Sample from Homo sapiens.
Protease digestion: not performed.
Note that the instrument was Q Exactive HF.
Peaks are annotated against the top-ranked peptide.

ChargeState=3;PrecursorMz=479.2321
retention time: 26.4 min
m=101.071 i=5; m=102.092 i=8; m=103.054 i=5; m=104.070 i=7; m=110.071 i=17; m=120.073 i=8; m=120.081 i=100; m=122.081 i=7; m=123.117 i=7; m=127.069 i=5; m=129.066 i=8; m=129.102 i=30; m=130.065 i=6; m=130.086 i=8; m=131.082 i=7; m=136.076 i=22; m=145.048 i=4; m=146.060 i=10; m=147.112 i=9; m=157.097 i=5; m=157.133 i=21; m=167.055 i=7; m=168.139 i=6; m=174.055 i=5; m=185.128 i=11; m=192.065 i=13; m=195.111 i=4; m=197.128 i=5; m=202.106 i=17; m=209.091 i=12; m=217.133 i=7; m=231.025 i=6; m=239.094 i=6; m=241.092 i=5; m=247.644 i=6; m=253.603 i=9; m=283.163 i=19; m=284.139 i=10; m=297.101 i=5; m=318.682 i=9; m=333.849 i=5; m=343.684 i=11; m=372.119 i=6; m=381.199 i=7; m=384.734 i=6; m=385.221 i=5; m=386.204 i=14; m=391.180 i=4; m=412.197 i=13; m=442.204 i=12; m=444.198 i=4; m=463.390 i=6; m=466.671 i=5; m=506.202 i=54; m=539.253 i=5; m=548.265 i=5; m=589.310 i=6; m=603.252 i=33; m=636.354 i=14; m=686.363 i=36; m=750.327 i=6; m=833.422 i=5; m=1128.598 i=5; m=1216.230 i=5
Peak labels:
101.071,Q immonium
120.081,F immonium
129.102,y1-18
130.086,y1-17
147.112,y1
253.603,b4^2
284.139,internal PW
343.684,y5^2
385.221,y3-18
386.204,y3-17
391.180,b3
412.197,internal PWQ
442.204,b4-64
506.202,b4
539.253,b5-64
589.310,y4
603.252,b5
686.363,y5
750.327,b6
833.422,y6
Best hit: RSM(+15.99)DPFPWQQK
ID confidence: 99%
Modifications: oxidation on M3
Molecular formula: C64H94N18O18S
Calculated mass: 1434.6714 Da
Precursor error: +2.1 ppm
Backbone bonds with an ion: 6 of 10
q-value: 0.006
Protein's organism: Homo sapiens
Order not shown by the fragments: R1-M3, W8-Q10